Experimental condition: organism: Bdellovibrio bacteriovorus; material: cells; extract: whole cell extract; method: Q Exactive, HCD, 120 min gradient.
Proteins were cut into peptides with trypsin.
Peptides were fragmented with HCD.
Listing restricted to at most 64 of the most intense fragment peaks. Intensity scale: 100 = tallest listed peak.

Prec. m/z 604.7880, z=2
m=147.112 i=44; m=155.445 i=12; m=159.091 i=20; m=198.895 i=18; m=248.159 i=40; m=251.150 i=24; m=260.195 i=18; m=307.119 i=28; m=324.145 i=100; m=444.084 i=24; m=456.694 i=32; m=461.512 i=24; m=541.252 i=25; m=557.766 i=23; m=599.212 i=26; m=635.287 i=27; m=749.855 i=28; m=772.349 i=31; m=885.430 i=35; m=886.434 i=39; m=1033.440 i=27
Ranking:
- WHIHEEETK (99%)
Mods: none | Monoisotopic mass: 1207.5622 Da | Source protein: Ribosomal protein L11 methyltransferase (prmA, Q6MI97) | Position in protein: 85-93 | Protein's organism: Bdellovibrio bacteriovorus | Precursor neutral mass: 1207.561 Da | Residues whose order the peaks leave open: W1-H2
Peak annotations: {"y1": 147.112, "y2": 248.159, "y5": 635.287, "y6": 772.349, "y7": 885.430, "b2": 324.145, "int(HI)": 251.150, "imm. W": 159.091, "y7 13C": 886.434}